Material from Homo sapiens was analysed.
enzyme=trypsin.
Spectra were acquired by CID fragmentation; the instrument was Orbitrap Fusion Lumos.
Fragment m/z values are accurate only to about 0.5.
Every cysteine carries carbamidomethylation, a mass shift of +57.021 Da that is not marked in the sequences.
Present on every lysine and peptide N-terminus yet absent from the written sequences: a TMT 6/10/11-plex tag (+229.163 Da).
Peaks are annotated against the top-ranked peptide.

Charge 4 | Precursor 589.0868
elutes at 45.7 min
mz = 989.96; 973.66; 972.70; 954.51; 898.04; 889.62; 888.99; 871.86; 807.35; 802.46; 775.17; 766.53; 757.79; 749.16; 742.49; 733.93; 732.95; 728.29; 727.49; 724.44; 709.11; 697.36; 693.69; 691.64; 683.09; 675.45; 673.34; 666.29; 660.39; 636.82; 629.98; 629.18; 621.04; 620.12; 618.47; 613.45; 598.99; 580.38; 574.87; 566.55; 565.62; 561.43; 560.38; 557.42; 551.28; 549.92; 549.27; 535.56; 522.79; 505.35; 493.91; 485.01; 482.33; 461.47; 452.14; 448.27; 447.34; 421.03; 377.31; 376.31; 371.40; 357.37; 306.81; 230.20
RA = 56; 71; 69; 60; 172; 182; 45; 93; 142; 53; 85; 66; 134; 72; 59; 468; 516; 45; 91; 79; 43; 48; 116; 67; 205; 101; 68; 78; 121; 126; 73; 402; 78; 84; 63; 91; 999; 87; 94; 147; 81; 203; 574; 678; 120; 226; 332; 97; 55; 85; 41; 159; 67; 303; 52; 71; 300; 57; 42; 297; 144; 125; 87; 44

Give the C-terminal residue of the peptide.
Lysine (K).

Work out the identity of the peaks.
376.31 → y1+
447.34 → y2+
560.38 → y3+
675.45 → y4+
972.70 → y7+
629.18 → y9++
693.69 → y10++
757.79 → y11++
807.35 → y12++
871.86 → y13++
306.81 → b3++
371.40 → b4++
485.01 → b6++
549.27 → b7++
613.45 → b8++
691.64 → b9++
461.47 → b9+++
598.99 → b13+++
660.39 → b15+++
620.12 → y9-H2O++
724.44 → b4-NH3+
377.31 → y1+ iso1
448.27 → y2+ iso1
561.43 → y3+ iso1

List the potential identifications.
1. RPEEVQEQRPSLDLAK [99%]